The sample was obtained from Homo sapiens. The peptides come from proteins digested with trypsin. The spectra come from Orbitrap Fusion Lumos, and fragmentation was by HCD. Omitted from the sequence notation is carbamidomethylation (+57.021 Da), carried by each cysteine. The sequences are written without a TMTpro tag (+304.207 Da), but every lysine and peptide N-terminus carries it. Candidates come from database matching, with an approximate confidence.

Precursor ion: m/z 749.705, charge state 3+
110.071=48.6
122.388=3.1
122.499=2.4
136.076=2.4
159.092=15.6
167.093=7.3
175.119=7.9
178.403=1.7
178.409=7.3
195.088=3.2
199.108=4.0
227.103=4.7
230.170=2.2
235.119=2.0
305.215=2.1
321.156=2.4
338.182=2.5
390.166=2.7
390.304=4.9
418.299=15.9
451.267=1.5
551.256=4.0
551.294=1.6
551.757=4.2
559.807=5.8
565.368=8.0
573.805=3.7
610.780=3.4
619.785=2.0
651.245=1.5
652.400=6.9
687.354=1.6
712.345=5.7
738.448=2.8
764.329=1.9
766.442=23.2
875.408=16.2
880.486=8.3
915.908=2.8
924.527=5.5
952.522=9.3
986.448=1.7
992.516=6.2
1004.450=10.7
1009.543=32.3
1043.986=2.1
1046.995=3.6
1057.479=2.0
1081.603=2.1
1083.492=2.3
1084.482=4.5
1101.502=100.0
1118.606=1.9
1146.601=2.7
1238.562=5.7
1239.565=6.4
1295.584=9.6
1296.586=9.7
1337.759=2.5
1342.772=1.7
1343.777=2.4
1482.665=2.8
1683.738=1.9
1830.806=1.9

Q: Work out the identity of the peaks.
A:
110.071	H immonium
136.076	Y immonium
159.092	W immonium
167.093	internal-GH-CO
175.119	y(1)
195.088	internal-GH
199.108	internal-PE-CO
227.103	internal-PE
235.119	internal-HP
305.215	intact tag
321.156	y(2)-NH3
338.182	y(2)
390.166	internal-PEY
390.304	a(1)
418.299	b(1)
451.267	y(3)
551.256	y(8) 2+
551.757	y(8) 2+ iso1
565.368	b(2)
573.805	b(7) 2+
610.780	y(9)-H2O 2+
619.785	y(9) 2+
651.245	internal-PEYTC
652.400	b(3)
712.345	y(5)
738.448	a(4)
764.329	internal-PEYTCL
766.442	b(4)
875.408	y(6)
924.527	a(5)
952.522	b(5)
986.448	y(7)-H2O
992.516	b(6)-NH3
1004.450	y(7)
1009.543	b(6)
1083.492	y(8)-H2O
1084.482	y(8)-NH3
1101.502	y(8)
1118.606	a(7)
1146.601	b(7)
1238.562	y(9)
1239.565	y(9) iso1
1295.584	y(10)
1296.586	y(10) iso1

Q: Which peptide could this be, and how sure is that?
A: IFSNWGHPEYTCLYR
Confidence in the match: 99%
Other possibilities: none close

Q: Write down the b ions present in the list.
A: b1, b2, b3, b4, b5, b6 and b7.

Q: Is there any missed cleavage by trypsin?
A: Missed sites: 0.